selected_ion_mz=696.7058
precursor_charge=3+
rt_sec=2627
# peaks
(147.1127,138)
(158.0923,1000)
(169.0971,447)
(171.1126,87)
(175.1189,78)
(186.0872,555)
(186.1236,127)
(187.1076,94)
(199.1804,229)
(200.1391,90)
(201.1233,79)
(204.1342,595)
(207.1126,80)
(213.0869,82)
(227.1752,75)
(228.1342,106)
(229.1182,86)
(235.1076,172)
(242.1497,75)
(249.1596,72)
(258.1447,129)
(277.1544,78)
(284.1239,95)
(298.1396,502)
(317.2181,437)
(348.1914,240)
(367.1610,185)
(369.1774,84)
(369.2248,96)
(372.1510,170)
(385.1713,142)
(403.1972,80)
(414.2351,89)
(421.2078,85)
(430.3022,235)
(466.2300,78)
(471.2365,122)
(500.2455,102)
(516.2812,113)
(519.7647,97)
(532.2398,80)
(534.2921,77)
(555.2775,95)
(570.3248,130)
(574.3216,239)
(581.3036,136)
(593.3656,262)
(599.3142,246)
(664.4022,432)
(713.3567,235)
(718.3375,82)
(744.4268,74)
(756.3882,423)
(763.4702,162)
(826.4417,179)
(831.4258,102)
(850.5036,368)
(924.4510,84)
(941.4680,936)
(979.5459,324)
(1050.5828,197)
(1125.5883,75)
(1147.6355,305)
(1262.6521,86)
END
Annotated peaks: 147.1127 is y1 | 204.1342 is y2 | 317.2181 is y3 | 430.3022 is y4 | 593.3656 is y5 | 664.4022 is y6 | 763.4702 is y7 | 850.5036 is y8 | 979.5459 is y9 | 1050.5828 is y10 | 1147.6355 is y11 | 574.3216 is y11^2 | 1262.6521 is y12 | 186.0872 is b2 | 372.1510 is b4 | 500.2455 is b5 | 599.3142 is b6 | 713.3567 is b7 | 826.4417 is b8 | 941.4680 is b9 | 471.2365 is b9^2 | 519.7647 is b10^2 | 555.2775 is b11^2 | 186.1236 is y2-H2O | 187.1076 is y2-NH3 | 581.3036 is b6-H2O | 158.0923 is a2 | 169.0971 is PA internal | 171.1126 is VA internal | 199.1804 is LI-CO internal | 200.1391 is NL-CO internal | 201.1233 is LD-CO internal | 207.1126 is AY-CO internal | 213.0869 is DP internal | 227.1752 is LI internal | 228.1342 is NL internal | 229.1182 is LD internal | 235.1076 is AY internal | 249.1596 is YL-CO internal | 258.1447 is EK internal | 277.1544 is YL internal | 284.1239 is DPA internal | 298.1396 is PAE internal | 348.1914 is AYL internal | 385.1713 is PAES internal | 414.2351 is GEKV internal | 421.2078 is SVAY internal
Assignment: [Carbamidomethyl]-GAGEKVNLDPAESVAYLIGK (confidence 70%)

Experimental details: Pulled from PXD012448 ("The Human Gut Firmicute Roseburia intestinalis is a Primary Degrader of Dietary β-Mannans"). The sample derives from Roseburia intestinalis L1-82. Sample details: strain: L1-82; genome: PRJNA30005; medium: YCFA with 0.5% glucose; time: mid-exponential phase. Digested with trypsin. Fragmentation was carried out by HCD, with Q Exactive as the instrument.